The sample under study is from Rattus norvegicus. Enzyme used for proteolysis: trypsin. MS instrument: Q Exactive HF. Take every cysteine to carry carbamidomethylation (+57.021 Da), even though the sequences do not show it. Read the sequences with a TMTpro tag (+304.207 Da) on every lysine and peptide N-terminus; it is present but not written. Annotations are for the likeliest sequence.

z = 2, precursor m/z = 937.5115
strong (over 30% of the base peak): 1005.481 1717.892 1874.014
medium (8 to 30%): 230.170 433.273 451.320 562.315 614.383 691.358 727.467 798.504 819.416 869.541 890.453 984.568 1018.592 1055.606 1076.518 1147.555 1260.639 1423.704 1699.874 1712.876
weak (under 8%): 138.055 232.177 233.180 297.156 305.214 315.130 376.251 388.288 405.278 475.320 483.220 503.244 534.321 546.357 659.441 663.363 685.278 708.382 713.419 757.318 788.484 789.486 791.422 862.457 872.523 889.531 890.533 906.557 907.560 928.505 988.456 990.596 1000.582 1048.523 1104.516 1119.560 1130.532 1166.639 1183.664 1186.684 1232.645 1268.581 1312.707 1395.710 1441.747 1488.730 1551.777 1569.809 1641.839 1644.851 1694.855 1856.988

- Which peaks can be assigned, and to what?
  whole tag at 305.214, internal QAD at 315.130, a1 at 405.278, b1 at 433.273, y1 at 451.320, a2 at 534.321, b2 at 562.315, y2 at 614.383, a3 at 663.363, b3 at 691.358, y3 at 727.467, a4 at 791.422, y4 at 798.504, b4 at 819.416, a5 at 862.457, y5 at 869.541, b5 at 890.453, prec-H2O++ at 928.505, y6 at 984.568, b6-NH3 at 988.456, b6 at 1005.481, a7 at 1048.523, y7 at 1055.606, b7 at 1076.518, a8 at 1119.560, b8-NH3 at 1130.532, b8 at 1147.555, y8-NH3 at 1166.639, y8 at 1183.664, a9 at 1232.645, b9 at 1260.639, y9 at 1312.707, a10 at 1395.710, b10 at 1423.704, y10 at 1441.747, prec at 1874.014

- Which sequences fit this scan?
  QEEQADAALYK
ID confidence: 99%

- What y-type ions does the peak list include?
  y1, y2, y3, y4, y5, y6, y7, y8, y9 and y10.

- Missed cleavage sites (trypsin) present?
  There are none.

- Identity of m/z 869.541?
  The peak at m/z 869.541 belongs to y5, i.e. the last 5 residues (AALYK), charge 1+.